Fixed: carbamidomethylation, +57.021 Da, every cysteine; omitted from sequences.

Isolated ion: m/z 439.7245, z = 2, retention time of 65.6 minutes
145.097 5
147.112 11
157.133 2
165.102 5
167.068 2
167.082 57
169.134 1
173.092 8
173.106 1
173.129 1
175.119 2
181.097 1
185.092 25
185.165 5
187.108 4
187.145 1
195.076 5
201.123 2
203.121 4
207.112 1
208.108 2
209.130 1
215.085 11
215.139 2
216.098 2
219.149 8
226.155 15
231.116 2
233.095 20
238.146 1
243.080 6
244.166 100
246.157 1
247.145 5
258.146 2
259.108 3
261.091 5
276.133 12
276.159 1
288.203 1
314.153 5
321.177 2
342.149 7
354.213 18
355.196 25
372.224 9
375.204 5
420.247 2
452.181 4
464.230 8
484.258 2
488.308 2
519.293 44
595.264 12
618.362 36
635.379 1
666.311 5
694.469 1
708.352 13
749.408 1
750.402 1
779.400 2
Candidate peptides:
1) EMVFQPK 99%
Mods: none | Chemical formula: C40H63N9O11S | Theoretical neutral mass: 877.4368 Da | Error: -2.6 ppm | Share of listed intensity explained: 60% | Bonds covered: 6 of 6 | Protein: Translation initiation factor IF-2 (infB, Q6MMS6) | Location: 358-364 | Order not shown by the fragments: none
Peaks accounted for:
| m/z | ion |
|---|---|
| 147.112 | y1 |
| 203.121 | internal MV-CO |
| 219.149 | internal VF-CO |
| 226.155 | y2-H2O |
| 231.116 | internal MV |
| 233.095 | a2 |
| 243.080 | b2-H2O |
| 244.166 | y2 |
| 247.145 | internal VF |
| 261.091 | b2 |
| 276.133 | internal FQ |
| 342.149 | b3-H2O |
| 354.213 | y3-H2O |
| 355.196 | y3-NH3 |
| 372.224 | y3 |
| 375.204 | y6²⁺ |
| 519.293 | y4 |
| 618.362 | y5 |
| 749.408 | y6 |

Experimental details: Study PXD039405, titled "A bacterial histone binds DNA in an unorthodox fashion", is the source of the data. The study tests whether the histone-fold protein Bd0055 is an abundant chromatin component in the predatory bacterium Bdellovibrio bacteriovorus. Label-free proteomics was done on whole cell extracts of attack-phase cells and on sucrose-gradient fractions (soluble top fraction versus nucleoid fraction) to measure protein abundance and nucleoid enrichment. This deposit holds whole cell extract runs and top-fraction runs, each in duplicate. Experimental condition: organism: Bdellovibrio bacteriovorus; material: cells; extract: whole cell extract; method: Q Exactive, HCD, 120 min gradient. enzyme=trypsin. The method of fragmentation was HCD.